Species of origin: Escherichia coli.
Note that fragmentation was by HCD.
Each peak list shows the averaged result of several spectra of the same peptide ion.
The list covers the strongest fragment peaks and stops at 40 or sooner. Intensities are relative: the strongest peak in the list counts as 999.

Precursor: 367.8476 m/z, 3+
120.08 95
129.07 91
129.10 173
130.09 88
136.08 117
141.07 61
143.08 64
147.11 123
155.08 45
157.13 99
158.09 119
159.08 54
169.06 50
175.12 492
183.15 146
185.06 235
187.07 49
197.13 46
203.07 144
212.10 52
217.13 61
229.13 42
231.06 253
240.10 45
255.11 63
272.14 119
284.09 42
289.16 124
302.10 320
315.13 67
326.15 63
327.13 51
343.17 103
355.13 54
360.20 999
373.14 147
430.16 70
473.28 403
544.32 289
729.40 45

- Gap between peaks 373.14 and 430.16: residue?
  A difference of 57.02 is observed; it matches glycine (G), residue mass 57.02.

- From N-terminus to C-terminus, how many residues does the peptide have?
  11 amino acid residues.

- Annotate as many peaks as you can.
  int. AG 129.07
int. AA 143.08
y1-NH3 158.09
int. DA-CO 159.08
y1 175.12
int. DA 187.07
a2 203.07
b2 231.06
y2-NH3 272.14
b3-H2O 284.09
y2 289.16
b3 302.10
int. DAAG 315.13
y3-NH3 343.17
b4-H2O 355.13
y3 360.20
b4 373.14
b5 430.16
y4 473.28
y5 544.32
y7 729.40

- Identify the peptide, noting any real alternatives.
  DDAAGQAIANR
Probability: 0.99